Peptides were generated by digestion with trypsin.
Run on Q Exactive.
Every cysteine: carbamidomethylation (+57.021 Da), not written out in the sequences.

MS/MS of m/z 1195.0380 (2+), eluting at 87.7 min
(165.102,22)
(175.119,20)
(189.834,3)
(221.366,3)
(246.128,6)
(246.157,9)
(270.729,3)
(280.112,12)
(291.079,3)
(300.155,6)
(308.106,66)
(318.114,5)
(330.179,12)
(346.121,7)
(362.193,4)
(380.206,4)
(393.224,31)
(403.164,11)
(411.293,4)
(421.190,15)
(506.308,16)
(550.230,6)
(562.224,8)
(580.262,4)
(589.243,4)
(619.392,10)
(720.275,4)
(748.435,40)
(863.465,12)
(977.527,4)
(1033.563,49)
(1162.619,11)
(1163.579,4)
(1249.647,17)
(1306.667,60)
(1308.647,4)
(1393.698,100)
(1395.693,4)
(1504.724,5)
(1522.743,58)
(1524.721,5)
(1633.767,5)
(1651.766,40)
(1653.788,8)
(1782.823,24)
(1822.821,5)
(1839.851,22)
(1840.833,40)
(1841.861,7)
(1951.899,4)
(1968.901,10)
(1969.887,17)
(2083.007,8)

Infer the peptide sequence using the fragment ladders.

Precursor neutral mass is 2388.061 Da (m/z 1195.0380, charge state 2+).

Reading from the C-terminal end, the y series starts at water plus a proton (19.018):
y1 175.119: +156.101 = R
y2 246.157: +71.038 = A
y3 393.224: +147.067 = F
y4 506.308: +113.084 = L/I
y5 619.392: +113.084 = L/I
y6 748.435: +129.043 = E
y7 863.465: +115.030 = D
y9 1033.563: +170.098 = perhaps A + V, or G + L/I (order unknown)
y10 1162.619: +129.056 = E
y11 1249.647: +87.028 = S
y12 1306.667: +57.020 = G
y13 1393.698: +87.031 = S
y14 1522.743: +129.045 = E
y15 1651.766: +129.023 = E
y16 1782.823: +131.057 = M
y17 1839.851: +57.028 = G
y18 1968.901: +129.050 = E
Subtract the last y ion from the whole peptide (MH+): 420.17 = an open gap

From a start of one proton (1.007), the b ions read from the N-terminal end:
b2 308.106: +307.099 = perhaps C(+57.02) + F (order unknown)
b3 421.190: +113.084 = L/I
b4 550.230: +129.040 = E

The steps fix [307.099 Da]LEGMEESGSE[170.098 Da]DELLFAR, where a mass stands for residues that they leave open. Each L may be isoleucine.

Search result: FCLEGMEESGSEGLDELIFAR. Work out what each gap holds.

307.099 = FC(cam) (calculated 307.099)
170.098 = GL (calculated 170.106)
Whole peptide: calculated 2388.061 Da, measured 2388.061.

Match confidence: confident, 99%
Fragment assignments: y1 at 175.119; y2 at 246.157; a2 at 280.112; LEG internal at 300.155; b2 at 308.106; EGM internal at 318.114; y3 at 393.224; CLE internal at 403.164; b3 at 421.190; y4 at 506.308; b4 at 550.230; b5-H2O at 589.243; y5 at 619.392; b6-H2O at 720.275; y6 at 748.435; y7 at 863.465; y9 at 1033.563; y10 at 1162.619; y11 at 1249.647; y12 at 1306.667; y13 at 1393.698; y14-H2O at 1504.724; y14 at 1522.743; y15-H2O at 1633.767; y15 at 1651.766; y16 at 1782.823; y17-NH3 at 1822.821; y17 at 1839.851; y18 at 1968.901; y18 isotope at 1969.887